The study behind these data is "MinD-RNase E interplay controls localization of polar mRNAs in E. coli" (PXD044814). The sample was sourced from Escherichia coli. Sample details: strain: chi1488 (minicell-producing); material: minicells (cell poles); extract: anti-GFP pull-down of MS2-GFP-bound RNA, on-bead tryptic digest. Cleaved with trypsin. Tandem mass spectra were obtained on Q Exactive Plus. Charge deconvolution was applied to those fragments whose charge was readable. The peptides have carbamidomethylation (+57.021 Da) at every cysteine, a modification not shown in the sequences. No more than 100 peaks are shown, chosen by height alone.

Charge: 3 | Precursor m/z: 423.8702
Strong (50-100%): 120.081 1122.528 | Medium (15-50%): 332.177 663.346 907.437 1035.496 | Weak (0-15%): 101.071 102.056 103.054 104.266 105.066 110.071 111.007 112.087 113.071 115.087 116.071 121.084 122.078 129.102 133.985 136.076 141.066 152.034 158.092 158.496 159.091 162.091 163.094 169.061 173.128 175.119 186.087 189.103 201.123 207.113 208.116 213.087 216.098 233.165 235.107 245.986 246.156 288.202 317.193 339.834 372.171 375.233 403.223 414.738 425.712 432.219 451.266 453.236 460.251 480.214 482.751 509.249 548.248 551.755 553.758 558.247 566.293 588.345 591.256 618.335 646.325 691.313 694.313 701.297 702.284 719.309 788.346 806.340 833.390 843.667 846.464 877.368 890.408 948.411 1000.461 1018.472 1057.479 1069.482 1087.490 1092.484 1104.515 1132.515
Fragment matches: imm Q = 101.071 | imm R-NH3 = 112.087 | imm F = 120.081 | imm F isotope = 121.084 | y1-NH3 = 158.092 | y1 = 175.119 | int(QG) = 186.087 | a2 = 207.113 | a2 isotope = 208.116 | int(SQ) = 216.098 | b2 = 235.107 | y2 = 246.156 | y3 = 317.193 | y7++ = 425.712 | y4 = 432.219 | y9-H2O++ = 509.249 | b10++ = 548.248 | y6 = 694.313 | y7-NH3 = 833.390 | y8-NH3 = 890.408 | y8 = 907.437 | y9-NH3 = 1018.472 | y9 = 1035.496 | y10-H2O = 1104.515 | y10 = 1122.528
Putative peptide: FSQGRFDDAAR
Estimated confidence: 99%
Elemental formula: C54H80N18O18
Monoisotopic mass: 1268.5898 Da
Matched intensity: 74%
Backbone bonds with an ion: 9 of 10
Source protein: Malate synthase A (aceB, P08997)
Protein's organism: Escherichia coli
Measured neutral mass: 1268.589 Da
Order not shown by the fragments: F6-D7